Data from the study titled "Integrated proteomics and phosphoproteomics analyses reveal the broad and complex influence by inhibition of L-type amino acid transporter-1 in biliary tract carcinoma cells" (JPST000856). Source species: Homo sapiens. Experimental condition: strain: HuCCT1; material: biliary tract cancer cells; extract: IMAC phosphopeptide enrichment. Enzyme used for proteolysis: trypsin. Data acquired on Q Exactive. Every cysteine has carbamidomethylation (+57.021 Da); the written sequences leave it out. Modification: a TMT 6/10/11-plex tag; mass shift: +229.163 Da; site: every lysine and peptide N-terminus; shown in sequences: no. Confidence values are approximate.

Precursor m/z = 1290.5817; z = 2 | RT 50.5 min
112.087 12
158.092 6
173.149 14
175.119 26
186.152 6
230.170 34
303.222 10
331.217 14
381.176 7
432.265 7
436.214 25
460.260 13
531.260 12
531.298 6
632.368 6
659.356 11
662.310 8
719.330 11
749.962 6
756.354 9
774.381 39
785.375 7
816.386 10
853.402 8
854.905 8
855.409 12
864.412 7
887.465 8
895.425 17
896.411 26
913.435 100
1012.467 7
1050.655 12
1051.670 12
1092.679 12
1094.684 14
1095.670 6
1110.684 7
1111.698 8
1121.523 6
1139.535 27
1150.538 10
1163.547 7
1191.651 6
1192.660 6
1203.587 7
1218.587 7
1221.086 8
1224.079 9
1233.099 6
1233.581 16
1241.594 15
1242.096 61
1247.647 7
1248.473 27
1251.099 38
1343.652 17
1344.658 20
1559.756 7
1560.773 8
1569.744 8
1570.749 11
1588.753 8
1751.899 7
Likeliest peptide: TEAQDLCRAS[Phospho]PEPPGPESSSR
Confidence: very strong
Molecular formula: C99[13C]4H168N30[15N]O42PS | Calculated mass: 2579.1526 Da | Matched intensity: 58% | Protein match: 182 kDa tankyrase-1-binding protein (TNKS1BP1, Q9C0C2) | Location: 663-683 | Measured neutral mass: 2579.149 Da | Residues the ladder does not order: C7-R8, A9-S10, P11-E12, P16-E17
Peak annotations:
ion	m/z
y1 +R	175.119
y4 +SSS	436.214
y6 +PE	662.310
y7 +G	719.330
y8 +P	816.386
y9 +P	913.435
y11 +PE	1139.535
b1 +T	331.217
b2 +E	460.260
b3 +A	531.298
b4 +Q	659.356
b5 +D	774.381
b6 +L	887.465
b8 +CR	1203.587
y1-NH3	158.092
y9-H2O	895.425
y9-NH3	896.411
y11-H2O	1121.523
y16-H3PO4++	854.905
b10-H3PO4	1343.652
b12-H3PO4	1569.744
b12-H3PO4++	785.375
a1	303.222
a2	432.265
parent-H3PO4++	1241.594
internal EPPG	381.176
imm(R-NH3)	112.087
intact tag	230.170
y16-H3PO4++ M+1	855.409
b10-H3PO4 M+1	1344.658
b12-H3PO4 M+1	1570.749